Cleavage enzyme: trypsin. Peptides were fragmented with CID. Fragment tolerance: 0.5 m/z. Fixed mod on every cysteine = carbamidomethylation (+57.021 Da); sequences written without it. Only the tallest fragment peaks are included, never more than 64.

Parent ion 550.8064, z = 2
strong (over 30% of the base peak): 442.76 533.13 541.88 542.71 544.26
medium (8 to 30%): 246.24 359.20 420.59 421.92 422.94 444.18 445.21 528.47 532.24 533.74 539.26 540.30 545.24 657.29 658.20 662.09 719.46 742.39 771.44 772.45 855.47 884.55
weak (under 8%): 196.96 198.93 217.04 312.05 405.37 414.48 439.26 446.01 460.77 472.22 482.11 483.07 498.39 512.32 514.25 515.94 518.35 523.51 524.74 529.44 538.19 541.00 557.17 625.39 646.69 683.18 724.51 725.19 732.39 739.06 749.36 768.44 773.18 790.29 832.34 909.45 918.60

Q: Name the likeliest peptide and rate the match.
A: DTLNINALAR (prob. 0.99)

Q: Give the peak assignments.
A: 246.24: y2+, 359.20: y3+, 544.26: y5+, 657.29: y6+, 771.44: y7+, 884.55: y8+, 442.76: y8++, 217.04: b2+, 444.18: b4+, 742.39: b7+, 855.47: b8+, 312.05: b3-H2O+, 539.26: b5-H2O+, 540.30: b5-NH3+, 909.45: b9-NH3+, 541.88: precursor-H2O++, 545.24: y5+ iso1, 658.20: y6+ iso1, 772.45: y7+ iso1

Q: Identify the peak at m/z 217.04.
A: The ion b2+ gives the peak at m/z 217.04; it corresponds to the first 2 residues (DT), charge 1+.

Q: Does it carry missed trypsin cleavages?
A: No missed sites.

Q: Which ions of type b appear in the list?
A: b2, b4, b7 and b8.